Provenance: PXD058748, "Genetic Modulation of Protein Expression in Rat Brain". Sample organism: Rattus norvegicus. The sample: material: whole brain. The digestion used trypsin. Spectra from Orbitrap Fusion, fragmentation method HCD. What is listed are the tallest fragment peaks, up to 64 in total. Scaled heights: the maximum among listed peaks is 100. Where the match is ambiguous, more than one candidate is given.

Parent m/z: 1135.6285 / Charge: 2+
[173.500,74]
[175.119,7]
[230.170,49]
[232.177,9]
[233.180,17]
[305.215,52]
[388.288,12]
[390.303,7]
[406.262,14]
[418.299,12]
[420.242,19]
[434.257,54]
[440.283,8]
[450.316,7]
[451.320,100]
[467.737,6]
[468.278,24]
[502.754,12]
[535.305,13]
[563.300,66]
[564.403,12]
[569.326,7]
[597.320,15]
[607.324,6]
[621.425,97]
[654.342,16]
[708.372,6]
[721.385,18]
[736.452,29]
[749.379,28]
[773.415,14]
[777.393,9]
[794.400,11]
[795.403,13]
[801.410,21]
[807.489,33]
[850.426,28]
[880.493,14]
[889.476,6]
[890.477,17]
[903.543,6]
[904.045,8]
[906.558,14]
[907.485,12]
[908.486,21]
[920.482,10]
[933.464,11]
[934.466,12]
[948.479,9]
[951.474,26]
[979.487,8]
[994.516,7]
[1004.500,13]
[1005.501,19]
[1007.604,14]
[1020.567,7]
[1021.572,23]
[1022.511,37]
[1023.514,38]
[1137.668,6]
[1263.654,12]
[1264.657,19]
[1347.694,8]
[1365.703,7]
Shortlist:
#1 (+304.21)-EEWTTAIQTVADGLK(+304.21): 0.99
Explained intensity: 57% | Cleavages seen: 13 of 14 | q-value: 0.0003 | Protein match: RAC-alpha serine/threonine-protein kinase (Akt1, P47196) | Residues: 97-111 | Taxon: Rattus norvegicus | Residues the ladder does not order: I7-Q8
Peak identities:
[173.500,74] (n/a)
[175.119,7] (n/a)
[230.170,49] (n/a)
[232.177,9] (n/a)
[233.180,17] (n/a)
[305.215,52] (cleaved tag)
[388.288,12] (n/a)
[390.303,7] (n/a)
[406.262,14] (a(1))
[418.299,12] (n/a)
[420.242,19] (n/a)
[434.257,54] (b(1))
[440.283,8] (n/a)
[450.316,7] (n/a)
[451.320,100] (y(1))
[467.737,6] (n/a)
[468.278,24] (n/a)
[502.754,12] (n/a)
[535.305,13] (a(2))
[563.300,66] (b(2))
[564.403,12] (y(2))
[569.326,7] (n/a)
[597.320,15] (n/a)
[607.324,6] (n/a)
[621.425,97] (y(3))
[654.342,16] (n/a)
[708.372,6] (n/a)
[721.385,18] (a(3))
[736.452,29] (y(4))
[749.379,28] (b(3))
[773.415,14] (n/a)
[777.393,9] (n/a)
[794.400,11] (n/a)
[795.403,13] (n/a)
[801.410,21] (n/a)
[807.489,33] (y(5))
[850.426,28] (b(4))
[880.493,14] (n/a)
[889.476,6] (n/a)
[890.477,17] (n/a)
[903.543,6] (n/a)
[904.045,8] (n/a)
[906.558,14] (y(6))
[907.485,12] (n/a)
[908.486,21] (n/a)
[920.482,10] (n/a)
[933.464,11] (b(5)-H2O)
[934.466,12] (b(5)-H2O 13C)
[948.479,9] (n/a)
[951.474,26] (b(5))
[979.487,8] (n/a)
[994.516,7] (a(6))
[1004.500,13] (b(6)-H2O)
[1005.501,19] (n/a)
[1007.604,14] (y(7))
[1020.567,7] (n/a)
[1021.572,23] (n/a)
[1022.511,37] (b(6))
[1023.514,38] (b(6) 13C)
[1137.668,6] (n/a)
[1263.654,12] (b(8))
[1264.657,19] (b(8) 13C)
[1347.694,8] (n/a)
[1365.703,7] (n/a)